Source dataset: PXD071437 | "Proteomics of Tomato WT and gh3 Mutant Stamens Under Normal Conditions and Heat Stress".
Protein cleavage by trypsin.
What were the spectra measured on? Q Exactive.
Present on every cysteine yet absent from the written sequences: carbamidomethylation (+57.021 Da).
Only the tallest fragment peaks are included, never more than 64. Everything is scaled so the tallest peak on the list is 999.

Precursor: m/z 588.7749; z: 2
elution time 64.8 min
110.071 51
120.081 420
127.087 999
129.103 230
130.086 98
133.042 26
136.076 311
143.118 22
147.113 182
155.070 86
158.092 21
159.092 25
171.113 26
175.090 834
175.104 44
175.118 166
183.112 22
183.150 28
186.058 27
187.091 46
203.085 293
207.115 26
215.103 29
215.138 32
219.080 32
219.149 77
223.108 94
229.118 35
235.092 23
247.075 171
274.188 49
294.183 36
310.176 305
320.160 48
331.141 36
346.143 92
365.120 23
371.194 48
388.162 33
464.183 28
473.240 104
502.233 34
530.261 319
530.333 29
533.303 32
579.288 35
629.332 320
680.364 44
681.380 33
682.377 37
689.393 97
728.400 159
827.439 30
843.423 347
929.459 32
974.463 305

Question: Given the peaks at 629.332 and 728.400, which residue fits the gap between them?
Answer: Taking the difference yields 99.068, in agreement with valine (V), residue mass 99.068.

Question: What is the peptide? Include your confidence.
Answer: AMMDVVGYYK
Reliability: 99%

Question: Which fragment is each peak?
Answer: 129.103 = y1-H2O; 130.086 = y1-NH3; 136.076 = Imm-Y; 147.113 = y1; 175.090 = a2; 203.085 = b2; 215.103 = internal DV; 219.080 = internal MD-CO; 247.075 = internal MD; 310.176 = y2; 320.160 = internal VGY; 346.143 = internal MDV; 371.194 = internal DVVG; 473.240 = y3; 530.261 = y4; 629.332 = y5; 728.400 = y6; 843.423 = y7; 974.463 = y8

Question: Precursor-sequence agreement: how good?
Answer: m/z (calc) = 588.7750; error = -0.2 ppm.

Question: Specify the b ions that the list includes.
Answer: b2.

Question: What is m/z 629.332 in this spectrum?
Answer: The annotation at m/z 629.332 is y5, which stands for the last 5 residues (VGYYK), charge 1+.

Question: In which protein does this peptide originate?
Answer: Aminotransferase class I/classII large domain-containing protein (LOC101252192, A0A3Q7HVG8), residues 365 to 374.